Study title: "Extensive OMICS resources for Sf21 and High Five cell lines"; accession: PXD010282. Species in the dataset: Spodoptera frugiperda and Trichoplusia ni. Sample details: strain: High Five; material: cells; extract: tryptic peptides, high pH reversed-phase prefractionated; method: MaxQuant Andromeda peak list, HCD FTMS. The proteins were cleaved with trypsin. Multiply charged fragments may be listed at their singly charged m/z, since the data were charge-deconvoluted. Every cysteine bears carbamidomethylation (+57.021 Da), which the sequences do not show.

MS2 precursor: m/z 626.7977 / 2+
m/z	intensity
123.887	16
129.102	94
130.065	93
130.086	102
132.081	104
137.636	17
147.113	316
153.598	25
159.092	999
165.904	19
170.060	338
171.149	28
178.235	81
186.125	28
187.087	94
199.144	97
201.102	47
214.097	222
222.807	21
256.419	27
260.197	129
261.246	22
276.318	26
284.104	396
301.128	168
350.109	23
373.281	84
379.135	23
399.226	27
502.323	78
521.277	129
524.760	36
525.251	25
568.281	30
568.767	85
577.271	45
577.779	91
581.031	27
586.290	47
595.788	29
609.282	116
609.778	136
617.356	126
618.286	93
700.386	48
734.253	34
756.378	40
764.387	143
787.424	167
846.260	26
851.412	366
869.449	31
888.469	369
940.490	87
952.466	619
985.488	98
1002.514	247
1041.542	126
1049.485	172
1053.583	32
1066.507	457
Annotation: {"129.102": "y1-H2O", "130.086": "y1-NH3", "147.113": "y1", "159.092": "imm(W)", "260.197": "y2", "284.104": "b2-NH3", "301.128": "b2", "373.281": "y3", "502.323": "y4", "525.251": "y9-NH3++", "617.356": "y5", "618.286": "precursor-NH3++", "700.386": "y6-CH4SO", "734.253": "b6-NH3", "764.387": "y6", "787.424": "y7-CH4SO", "851.412": "y7", "888.469": "y8-CH4SO", "952.466": "y8", "1002.514": "y9-CH4SO", "1049.485": "y9-NH3", "1066.507": "y9"}
Top hit: WNTSM[+15.9949]DELLK (99%)
Calculated mass: 1251.5805 Da
Precursor mass error: +0.2 ppm
Intensity explained: 67%
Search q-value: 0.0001